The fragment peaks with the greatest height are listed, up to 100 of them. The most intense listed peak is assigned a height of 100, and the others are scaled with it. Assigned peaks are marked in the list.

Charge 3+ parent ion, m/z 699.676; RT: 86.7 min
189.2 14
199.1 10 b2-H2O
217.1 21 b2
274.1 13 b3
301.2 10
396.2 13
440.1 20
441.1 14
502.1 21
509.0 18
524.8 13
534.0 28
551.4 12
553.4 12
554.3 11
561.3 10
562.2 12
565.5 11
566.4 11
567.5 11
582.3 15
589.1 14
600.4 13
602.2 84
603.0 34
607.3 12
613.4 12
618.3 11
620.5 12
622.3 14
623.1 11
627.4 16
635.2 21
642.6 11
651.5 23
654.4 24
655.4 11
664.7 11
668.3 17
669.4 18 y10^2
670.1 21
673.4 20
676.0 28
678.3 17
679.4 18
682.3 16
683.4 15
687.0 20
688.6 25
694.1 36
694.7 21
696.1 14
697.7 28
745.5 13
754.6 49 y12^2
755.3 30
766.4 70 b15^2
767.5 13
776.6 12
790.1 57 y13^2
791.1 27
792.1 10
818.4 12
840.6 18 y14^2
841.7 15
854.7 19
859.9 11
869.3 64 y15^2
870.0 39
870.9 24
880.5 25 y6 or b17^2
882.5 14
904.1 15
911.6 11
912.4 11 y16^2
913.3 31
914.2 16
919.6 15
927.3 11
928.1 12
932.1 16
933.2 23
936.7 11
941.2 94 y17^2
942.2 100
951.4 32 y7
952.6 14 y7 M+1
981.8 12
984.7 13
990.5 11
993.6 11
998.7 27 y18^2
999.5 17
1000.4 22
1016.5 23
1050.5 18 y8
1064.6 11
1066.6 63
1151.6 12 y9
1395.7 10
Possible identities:
* TDGSGTALGWTVAWKNNYR: almost certain, 99%
Mods: none | Formula: C93H137N27O29 | Calculated mass: 2096.0076 Da | Matched intensity: 26% | Bond coverage: 12 of 18 | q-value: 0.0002 | Source protein: Streptavidin (P22629) | Position in protein: 90-108 | Species: Streptomyces avidinii | Precursor neutral mass: 2096.006 Da

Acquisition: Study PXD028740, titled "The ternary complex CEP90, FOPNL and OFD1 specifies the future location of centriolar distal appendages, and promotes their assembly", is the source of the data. Species of origin: Homo sapiens. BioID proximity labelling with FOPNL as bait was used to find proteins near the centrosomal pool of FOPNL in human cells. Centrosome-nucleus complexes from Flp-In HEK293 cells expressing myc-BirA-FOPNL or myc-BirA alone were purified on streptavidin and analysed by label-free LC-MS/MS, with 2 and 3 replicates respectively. Sample details: strain: HEK293 Flp-In T-REx; material: centrosome-nucleus complexes; extract: streptavidin pull-down (BioID). The sample was digested using trypsin. These are CID spectra acquired on Orbitrap Fusion. Fragment tolerance: 0.5 m/z.